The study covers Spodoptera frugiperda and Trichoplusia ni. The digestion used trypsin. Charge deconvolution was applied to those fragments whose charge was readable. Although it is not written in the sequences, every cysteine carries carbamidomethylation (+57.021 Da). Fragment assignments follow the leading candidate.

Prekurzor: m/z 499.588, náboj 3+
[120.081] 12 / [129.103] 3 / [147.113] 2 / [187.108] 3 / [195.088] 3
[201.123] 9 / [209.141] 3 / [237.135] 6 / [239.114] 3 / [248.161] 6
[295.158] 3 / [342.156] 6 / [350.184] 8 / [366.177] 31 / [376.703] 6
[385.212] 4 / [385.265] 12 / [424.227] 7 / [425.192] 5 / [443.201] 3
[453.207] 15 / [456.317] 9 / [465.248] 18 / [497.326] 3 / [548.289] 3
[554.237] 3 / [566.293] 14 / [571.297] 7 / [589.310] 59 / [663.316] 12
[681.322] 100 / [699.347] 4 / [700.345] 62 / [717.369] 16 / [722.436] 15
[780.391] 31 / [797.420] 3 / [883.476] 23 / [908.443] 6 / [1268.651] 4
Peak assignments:
147.113 → y1
248.161 → y2
589.310 → y5
295.158 → y5 2+
717.369 → y6
1268.651 → y11
366.177 → b3
465.248 → b4
566.293 → b5
681.322 → b6
780.391 → b7
908.443 → b8
129.103 → y1-H2O
424.227 → y4-H2O
571.297 → y5-H2O
700.345 → y6-NH3
350.184 → y6-H2O 2+
548.289 → b5-H2O
663.316 → b6-H2O
201.123 → a2
195.088 → int GH
209.141 → int HV-CO
237.135 → int HV
239.114 → int HT
342.156 → int FGH
443.201 → int FGHT
453.207 → int HVTD
120.081 → imm. F
Rank 1: DLHVTDVQFGHTK
Probability: 0.99
Other contenders: none
Monoisotopic mass: 1495.7419 Da | Share of listed intensity explained: 84% | Residues whose order the peaks leave open: D1-L2, F9-H11